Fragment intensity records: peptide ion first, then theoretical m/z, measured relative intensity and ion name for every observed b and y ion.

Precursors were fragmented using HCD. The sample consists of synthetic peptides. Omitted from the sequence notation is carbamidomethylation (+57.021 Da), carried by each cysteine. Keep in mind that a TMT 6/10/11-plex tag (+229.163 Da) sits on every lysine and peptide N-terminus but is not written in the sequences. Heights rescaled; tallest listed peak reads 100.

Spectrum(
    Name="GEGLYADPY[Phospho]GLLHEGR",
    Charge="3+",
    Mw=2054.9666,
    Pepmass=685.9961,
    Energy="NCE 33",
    Mz=np.array([175.119,232.140,249.625,306.167,361.183,391.219,416.234,473.256,498.242,512.734,561.261,586.340,611.326,618.774,654.293,724.410,749.403,781.432,820.440,935.467,1024.461,1121.514,1236.541]),
    abundance=np.array([2.00,8.00,5.00,2.00,8.00,3.00,2.00,6.00,14.00,2.00,100.00,34.01,10.00,13.00,2.00,2.00,20.00,12.00,11.00,41.99,5.00,15.00,2.00]),
    label=["y1","y2","y4(2+)","y5(2+)","y3","y7(2+)","b2","b3","y4","y8(2+)","y9(2+)","b4","y5","y10(2+)","y11(2+)","y6","b5","y7","b6","b7","y8","y9","y10"]
)

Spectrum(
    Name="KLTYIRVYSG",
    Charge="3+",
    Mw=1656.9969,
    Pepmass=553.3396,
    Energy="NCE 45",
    Mz=np.array([163.071,294.218,326.135,350.760,401.284,482.815,539.357,581.304,587.428,694.388,700.512,801.560,857.452,958.499,964.623,1071.583,1077.707]),
    abundance=np.array([24.00,27.00,4.00,18.01,75.00,100.00,42.99,6.00,8.00,8.00,2.00,3.00,11.00,11.00,4.00,16.00,2.00]),
    label=["y2","b1(2+)","y3","b2(2+)","b3(2+)","b4(2+)","b5(2+)","y5","b1","y6","b2","b3","y7","y8","b4","y9","b5"]
)

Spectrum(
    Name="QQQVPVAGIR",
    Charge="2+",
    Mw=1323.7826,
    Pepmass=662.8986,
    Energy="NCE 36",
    Mz=np.array([175.119,288.203,345.224,358.229,416.262,486.287,515.330,612.383,614.346,711.451,713.414,810.467,839.510,909.536,967.568,980.573,1037.594,1150.678]),
    abundance=np.array([48.00,2.00,6.00,50.00,9.00,25.00,2.00,62.01,75.00,23.00,100.00,4.00,27.00,18.01,48.00,14.00,25.00,15.00]),
    label=["y1","y2","y3","b1","y4","b2","y5","y6","b3","y7","b4","b5","y8","b6","y9","b7","b8","b9"]
)

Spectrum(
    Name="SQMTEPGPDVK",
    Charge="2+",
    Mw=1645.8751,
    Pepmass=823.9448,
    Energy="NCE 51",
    Mz=np.array([317.202,376.276,445.261,475.344,576.301,590.371,677.349,687.424,744.445,806.392,841.498]),
    abundance=np.array([87.01,39.99,100.00,35.01,38.99,4.00,13.00,5.00,5.00,5.00,5.00]),
    label=["b1","y1","b2","y2","b3","y3","b4","y4","y5","b5","y6"]
)

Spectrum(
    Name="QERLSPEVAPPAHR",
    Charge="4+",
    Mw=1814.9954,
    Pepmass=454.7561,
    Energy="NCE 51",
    Mz=np.array([175.119,192.111,240.638,289.164,312.178,322.190,358.229,378.732,383.215,422.248,470.774,480.268,487.271,535.296,577.320,584.830,643.372,648.358,843.489,940.541,1069.584]),
    abundance=np.array([85.99,2.00,13.00,4.00,16.00,50.98,26.00,7.00,26.00,39.99,8.00,100.00,26.00,49.00,29.00,2.00,7.00,2.00,3.00,2.00,8.00]),
    label=["y1","y3(2+)","y4(2+)","y5(2+)","y2","b3(2+)","b1","b4(2+)","y3","b5(2+)","b6(2+)","y4","b2","b7(2+)","y5","b8(2+)","b3","y6","b5","b6","b7"]
)

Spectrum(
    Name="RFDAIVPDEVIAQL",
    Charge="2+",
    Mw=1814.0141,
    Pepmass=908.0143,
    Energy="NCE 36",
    Mz=np.array([132.102,260.160,331.198,386.271,514.808,533.340,572.322,636.843,648.367,672.393,686.377,719.404,742.919,778.438,832.488,931.556,1143.636,1272.679,1371.747,1484.831,1555.868]),
    abundance=np.array([3.00,9.00,4.00,5.00,4.00,1.00,47.00,100.00,27.00,8.00,48.00,10.00,9.00,6.00,21.00,37.01,18.99,26.00,11.00,3.00,2.00]),
    label=["y1","y2","y3","b1","b7(2+)","b2","b8(2+)","b9(2+)","b3","y6","b10(2+)","b4","b11(2+)","b12(2+)","b5","b6","b8","b9","b10","b11","b12"]
)

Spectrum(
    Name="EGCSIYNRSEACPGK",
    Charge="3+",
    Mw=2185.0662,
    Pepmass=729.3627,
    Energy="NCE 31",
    Mz=np.array([265.679,345.694,359.213,376.276,416.234,433.297,530.350,567.300,576.265,605.298,624.322,648.814,663.297,690.381,705.854,713.335,748.854,761.418,776.381,805.912,828.869,885.927,890.460,905.906,914.438,939.444,977.492,1053.487,1496.700]),
    abundance=np.array([15.95,8.51,29.79,14.89,5.32,12.77,100.00,4.25,10.64,37.23,8.51,5.32,14.89,31.91,12.77,55.32,10.64,45.75,40.43,17.02,40.43,8.51,12.77,9.58,65.97,18.09,27.66,10.64,3.19]),
    label=["y3(2+)","y4(2+)","b1","y1","b2","y2","y3","y8(2+)","b3","b8(2+)","y9(2+)","b9(2+)","b4","y4","y10(2+)","b10(2+)","b11(2+)","y5","b5","y12(2+)","b12(2+)","y13(2+)","y6","b14(2+)","y14(2+)","b6","y7","b7","b11"]
)

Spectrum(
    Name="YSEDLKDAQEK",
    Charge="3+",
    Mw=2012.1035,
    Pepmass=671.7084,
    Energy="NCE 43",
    Mz=np.array([376.276,393.234,480.266,505.318,588.853,597.842,609.308,633.377,645.395,655.356,690.874,702.909,704.414,724.335,754.904,767.430,810.946,819.441,837.419,1309.704]),
    abundance=np.array([64.99,47.00,21.00,28.00,7.00,7.00,20.00,18.99,26.00,41.99,6.00,5.00,60.01,100.00,6.00,2.00,7.00,29.00,13.00,3.00]),
    label=["y1","b1","b2","y2","y6(2+)","b6(2+)","b3","y3","y7(2+)","b7(2+)","b8(2+)","y8(2+)","y4","b4","b9(2+)","y9(2+)","y10(2+)","y5","b5","b7"]
)

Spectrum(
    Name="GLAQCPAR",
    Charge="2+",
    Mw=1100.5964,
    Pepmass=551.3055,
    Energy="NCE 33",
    Mz=np.array([175.119,287.192,343.209,400.276,471.313,599.371,631.298,702.335,759.402,927.492]),
    abundance=np.array([100.00,21.00,22.00,21.00,28.00,68.02,18.99,33.01,99.02,49.00]),
    label=["y1","b1","y3","b2","b3","b4","y5","y6","b5","b7"]
)

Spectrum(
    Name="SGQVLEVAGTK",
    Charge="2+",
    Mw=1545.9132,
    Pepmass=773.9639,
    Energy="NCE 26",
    Mz=np.array([317.202,374.224,376.276,477.323,502.282,534.345,601.351,605.382,704.450,714.435,833.493,843.477,942.546,946.577,1013.583,1045.646,1070.604,1171.652,1173.704,1230.725]),
    abundance=np.array([28.56,14.28,50.00,21.42,57.13,85.69,78.56,92.87,78.56,57.13,64.31,100.00,78.56,78.56,57.13,28.56,14.28,21.42,7.14,28.56]),
    label=["b1","b2","y1","y2","b3","y3","b4","y4","y5","b5","y6","b6","b7","y7","b8","y8","b9","b10","y9","y10"]
)

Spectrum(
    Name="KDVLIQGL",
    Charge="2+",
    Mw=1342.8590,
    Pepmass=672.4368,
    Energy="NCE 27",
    Mz=np.array([132.102,189.123,317.182,430.266,457.807,514.349,578.379,587.428,606.889,642.419,702.455,801.523,914.608,1027.692]),
    abundance=np.array([2.00,1.00,11.00,3.00,17.00,45.00,100.00,2.00,31.01,2.00,5.00,2.00,6.00,13.00]),
    label=["y1","y2","y3","y4","b4(2+)","b5(2+)","b6(2+)","b1","b7(2+)","y6","b2","b3","b4","b5"]
)